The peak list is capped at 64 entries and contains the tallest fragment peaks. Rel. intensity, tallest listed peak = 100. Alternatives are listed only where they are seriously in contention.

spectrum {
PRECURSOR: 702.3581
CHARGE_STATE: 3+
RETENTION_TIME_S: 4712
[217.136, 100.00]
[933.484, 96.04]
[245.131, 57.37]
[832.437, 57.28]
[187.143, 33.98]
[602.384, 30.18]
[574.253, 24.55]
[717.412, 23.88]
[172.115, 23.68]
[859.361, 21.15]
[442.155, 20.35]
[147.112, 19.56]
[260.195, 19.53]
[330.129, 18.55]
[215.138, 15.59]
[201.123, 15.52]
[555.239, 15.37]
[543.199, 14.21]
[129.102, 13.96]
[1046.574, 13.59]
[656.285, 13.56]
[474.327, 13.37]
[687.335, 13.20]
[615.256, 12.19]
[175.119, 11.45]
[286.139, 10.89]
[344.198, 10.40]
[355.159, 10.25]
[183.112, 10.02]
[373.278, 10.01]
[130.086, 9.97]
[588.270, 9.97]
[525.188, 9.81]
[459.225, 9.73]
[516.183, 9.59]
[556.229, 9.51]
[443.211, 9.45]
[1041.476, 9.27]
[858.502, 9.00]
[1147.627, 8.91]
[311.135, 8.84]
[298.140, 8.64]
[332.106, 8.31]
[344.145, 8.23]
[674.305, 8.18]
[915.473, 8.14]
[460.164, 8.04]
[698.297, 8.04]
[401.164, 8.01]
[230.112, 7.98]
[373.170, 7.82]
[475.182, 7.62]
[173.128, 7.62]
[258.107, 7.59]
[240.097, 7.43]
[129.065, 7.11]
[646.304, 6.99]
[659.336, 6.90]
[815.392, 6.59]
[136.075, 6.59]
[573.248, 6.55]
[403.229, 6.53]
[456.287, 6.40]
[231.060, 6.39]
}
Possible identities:
1. MLVDDIGDVTITN[Deamidated]DGATILK (0.99)
Mods: deamidation on N13
Elemental formula: C90H153N21O34S
Monoisotopic mass: 2104.0610 Da
Explained intensity: 70%
Bond coverage: 14 of 19
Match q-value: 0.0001
Residues the ladder does not order: M1-L2, G7-T10, G15-A16
Ions assigned:
a2 217.14
y9 933.48
b2 245.13
y8 832.44
y3^2 187.14
y6 602.38
b5 574.25
y7 717.41
y1 147.11
y2 260.20
VDD internal 330.13
TI internal 215.14
VT internal 201.12
y1-H2O 129.10
y10 1046.57
y4 474.33
b6 687.34
DIG internal 286.14
b3 344.20
VT-H2O internal 183.11
y3 373.28
y1-NH3 130.09
b4 459.23
LVDD internal 443.21
TN[Deamidated]D internal 332.11
DDI internal 344.15
y9-H2O 915.47
DDIG internal 401.16
GAT internal 230.11
GDVT internal 373.17
VT-CO internal 173.13
GA internal 129.07
a6 659.34
DD internal 231.06

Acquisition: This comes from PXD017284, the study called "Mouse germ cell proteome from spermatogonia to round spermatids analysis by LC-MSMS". Sample: Mus musculus. Proteolysis was carried out with trypsin. Measured on Q Exactive HF (HCD).